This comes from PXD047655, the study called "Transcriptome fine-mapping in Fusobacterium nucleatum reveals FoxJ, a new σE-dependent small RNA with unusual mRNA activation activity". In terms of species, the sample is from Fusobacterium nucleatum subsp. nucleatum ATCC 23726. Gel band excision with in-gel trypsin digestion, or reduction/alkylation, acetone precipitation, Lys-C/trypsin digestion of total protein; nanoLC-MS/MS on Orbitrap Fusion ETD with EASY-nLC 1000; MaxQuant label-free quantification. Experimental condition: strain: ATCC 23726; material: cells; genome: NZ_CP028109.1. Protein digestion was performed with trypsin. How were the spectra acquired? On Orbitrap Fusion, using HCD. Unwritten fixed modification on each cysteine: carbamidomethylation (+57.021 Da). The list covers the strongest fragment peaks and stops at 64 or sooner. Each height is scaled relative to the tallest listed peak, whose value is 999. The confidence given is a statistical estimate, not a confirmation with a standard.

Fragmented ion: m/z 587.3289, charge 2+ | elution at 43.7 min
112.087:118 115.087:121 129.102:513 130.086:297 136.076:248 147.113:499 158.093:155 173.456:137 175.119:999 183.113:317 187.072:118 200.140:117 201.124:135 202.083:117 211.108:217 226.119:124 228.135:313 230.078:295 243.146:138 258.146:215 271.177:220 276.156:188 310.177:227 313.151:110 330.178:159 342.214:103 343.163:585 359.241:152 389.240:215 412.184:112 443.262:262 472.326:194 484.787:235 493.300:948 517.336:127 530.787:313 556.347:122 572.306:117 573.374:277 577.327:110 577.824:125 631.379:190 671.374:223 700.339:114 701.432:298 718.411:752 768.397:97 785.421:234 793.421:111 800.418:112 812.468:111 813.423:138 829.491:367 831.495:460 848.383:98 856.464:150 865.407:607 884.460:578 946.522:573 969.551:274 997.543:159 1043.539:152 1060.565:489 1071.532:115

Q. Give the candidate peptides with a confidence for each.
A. INDLSNKIEK
ID confidence: confident

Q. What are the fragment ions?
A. 129.102 y1-H2O | 130.086 y1-NH3 | 147.113 y1 | 200.140 a2 | 211.108 b2-NH3 | 228.135 b2 | 258.146 y2-H2O | 276.156 y2 | 330.178 int. SNK | 343.163 b3 | 389.240 y3 | 443.262 int. LSNK | 517.336 y4 | 530.787 y9²⁺ | 631.379 y5 | 718.411 y6 | 768.397 b7-NH3 | 785.421 b7 | 831.495 y7 | 946.522 y8 | 1043.539 y9-NH3 | 1060.565 y9
Apparently also in the isolation window: ADRQQTLAIR, 2+, precursor 586.33. Ions: 175.119 y1 | 187.072 b2 | 359.241 y3 | 472.326 y4 | 573.374 y5 | 700.339 b6 | 701.432 y6 | 813.423 b7 | 829.491 y7 | 884.460 b8 | 997.543 b9